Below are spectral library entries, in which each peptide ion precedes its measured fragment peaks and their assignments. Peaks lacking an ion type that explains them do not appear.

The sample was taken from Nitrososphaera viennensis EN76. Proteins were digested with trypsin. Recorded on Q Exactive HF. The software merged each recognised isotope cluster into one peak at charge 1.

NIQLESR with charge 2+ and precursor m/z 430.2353
  745.420,2% "y6"
  632.335,81% "y5"
  615.309,17% "y5-NH3"
  614.325,20% "y5-H2O"
  504.277,30% "y4"
  391.193,13% "y3"
  373.183,2% "y3-H2O"
  356.192,5% "b3"
  339.166,1% "b3-NH3"
  262.151,25% "y2"
  245.124,3% "y2-NH3"
  242.150,5% "int. IQ"
  228.134,11% "b2"
  214.155,2% "int. IQ-CO"
  211.108,1% "b2-NH3"
  200.139,100% "a2"
  175.119,7% "y1"
  112.087,1% "immonium R-NH3"
  102.055,2% "immonium E"
  101.071,8% "immonium Q"
  87.056,5% "a1"
  86.097,37% "immonium L/I"
  84.045,3% "immonium E-H2O"
Assignment confidence: secure, 99%